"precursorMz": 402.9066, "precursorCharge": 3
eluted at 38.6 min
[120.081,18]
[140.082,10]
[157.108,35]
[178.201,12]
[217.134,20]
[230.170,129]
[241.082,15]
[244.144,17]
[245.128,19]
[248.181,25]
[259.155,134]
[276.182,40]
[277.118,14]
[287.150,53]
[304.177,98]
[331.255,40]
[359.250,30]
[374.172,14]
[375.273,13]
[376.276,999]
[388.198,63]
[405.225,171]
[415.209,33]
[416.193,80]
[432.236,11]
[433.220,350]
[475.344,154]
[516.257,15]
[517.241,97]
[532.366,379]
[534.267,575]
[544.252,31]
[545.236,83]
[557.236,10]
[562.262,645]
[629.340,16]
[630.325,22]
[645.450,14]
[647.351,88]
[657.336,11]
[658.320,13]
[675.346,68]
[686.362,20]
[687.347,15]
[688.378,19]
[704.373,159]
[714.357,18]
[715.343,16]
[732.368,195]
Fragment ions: 376.28 [y1], 475.34 [y2], 532.37 [y3], 645.45 [y4], 304.18 [b2], 433.22 [b3], 562.26 [b4], 675.35 [b5], 732.37 [b6], 359.25 [y1-NH3], 287.15 [b2-NH3], 415.21 [b3-H2O], 416.19 [b3-NH3], 544.25 [b4-H2O], 545.24 [b4-NH3], 657.34 [b5-H2O], 658.32 [b5-NH3], 714.36 [b6-H2O], 715.34 [b6-NH3], 276.18 [a2], 405.23 [a3], 534.27 [a4], 647.35 [a5], 704.37 [a6], 277.12 [internal FE], 120.08 [imm F], 230.17 [cleaved tag]
Candidates:
#1 RFEELGVK(tmt) | high, 99%
Modifications: a TMT 6/10/11-plex tag on K8; Precursor mass error: +0.7 ppm; Bond coverage: 6 of 7; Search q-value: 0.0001; From protein: Lactoylglutathione lyase (Glo1, Q9CPU0); Location: 141-148; Organism: Mus musculus; Stretches of unproven order: R1-F2

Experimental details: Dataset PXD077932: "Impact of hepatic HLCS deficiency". The sample was prepared from Mus musculus. Experimental condition: run type: fraction series; material: liver; genotype: Hlcs floxed; time: 24 h fasted; tmt mix: eGFP-injected control and iCre-injected Hlcs liver knockout; fraction: 17. enzyme=trypsin. Fragmentation by HCD; spectra measured on Orbitrap Fusion Lumos.